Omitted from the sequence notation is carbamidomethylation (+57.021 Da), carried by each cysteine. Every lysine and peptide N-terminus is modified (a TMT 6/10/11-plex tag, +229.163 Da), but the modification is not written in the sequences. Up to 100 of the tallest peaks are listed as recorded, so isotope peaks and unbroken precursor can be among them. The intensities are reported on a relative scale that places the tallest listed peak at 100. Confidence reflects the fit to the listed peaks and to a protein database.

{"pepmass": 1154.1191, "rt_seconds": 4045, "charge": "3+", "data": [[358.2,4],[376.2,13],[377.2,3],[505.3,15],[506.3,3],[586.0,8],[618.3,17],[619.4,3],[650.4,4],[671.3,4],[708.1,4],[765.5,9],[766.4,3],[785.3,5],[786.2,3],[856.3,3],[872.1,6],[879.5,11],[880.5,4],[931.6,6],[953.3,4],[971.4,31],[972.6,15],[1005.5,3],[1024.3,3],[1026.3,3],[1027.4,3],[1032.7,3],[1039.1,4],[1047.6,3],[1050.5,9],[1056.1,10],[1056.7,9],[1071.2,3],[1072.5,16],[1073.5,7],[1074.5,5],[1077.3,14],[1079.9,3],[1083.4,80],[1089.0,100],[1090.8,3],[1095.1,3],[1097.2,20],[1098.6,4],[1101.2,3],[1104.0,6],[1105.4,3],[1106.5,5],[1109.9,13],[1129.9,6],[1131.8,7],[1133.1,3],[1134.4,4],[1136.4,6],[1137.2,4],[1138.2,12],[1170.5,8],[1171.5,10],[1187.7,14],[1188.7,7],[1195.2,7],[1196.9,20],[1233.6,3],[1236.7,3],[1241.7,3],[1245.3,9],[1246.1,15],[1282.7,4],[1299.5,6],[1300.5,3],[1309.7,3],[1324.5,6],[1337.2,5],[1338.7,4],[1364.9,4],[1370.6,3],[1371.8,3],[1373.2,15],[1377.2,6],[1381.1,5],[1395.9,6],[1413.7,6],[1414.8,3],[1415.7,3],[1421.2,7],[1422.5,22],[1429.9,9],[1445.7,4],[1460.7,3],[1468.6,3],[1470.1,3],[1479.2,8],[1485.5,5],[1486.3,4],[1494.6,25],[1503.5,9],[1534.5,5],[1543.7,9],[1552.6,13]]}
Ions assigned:
- y(1) +K, 376.2
- y(2) +E, 505.3
- y(3) +L, 618.3
- y(4) +F, 765.5
- y(5) +N, 879.5
- y(7) +GM(+15.99), 1083.4
- y(11), 1543.7
- y(18)++, 1245.3
- y(23)++, 1503.5
- y(24)++ +P, 1552.6
- b(4), 671.3
- b(5) +N, 785.3
- b(7) +SV, 971.4
- b(9) +TD, 1187.7
- b(11) +S(+79.97)N, 1468.6
- y(18)-H3PO4++, 1196.9
- b(11)-H3PO4, 1370.6
- b(17)-H3PO4++, 1097.2
- b(22)-H3PO4++, 1373.2
- b(23)-H3PO4++, 1429.9
- b(8) or b(16)-H2O++, 1072.5
- y(1) M+1, 377.2
- y(2) M+1, 506.3
- y(3) M+1, 619.4
- y(4) M+1, 766.4
- b(5) M+1, 786.2
- y(5) M+1, 880.5
- b(9) M+1, 1188.7
- b(11)-H3PO4 M+1, 1371.8
Putative peptide: QPSENSVTDS(+79.97)NS(+79.97)DS(+79.97)EDESGM(+15.99)NFLEK [0.70] or QPSENSVTDS(+79.97)NS(+79.97)DSEDES(+79.97)GM(+15.99)NFLEK [0.10] or QPSENSVTDS(+79.97)NSDS(+79.97)EDES(+79.97)GM(+15.99)NFLEK [0.05]
Too few site-determining ions to place the modification firmly.
Neutral mass: 3459.335 Da

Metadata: Biological source: Homo sapiens. Experimental condition: strain: HEK293T; material: cells; extract: phosphopeptide enrichment (Fe-NTA); fraction: 3. The sample was digested using trypsin. Instrument: Orbitrap Fusion Lumos, CID. Low-resolution MS/MS; allow 0.5 m/z on fragment masses.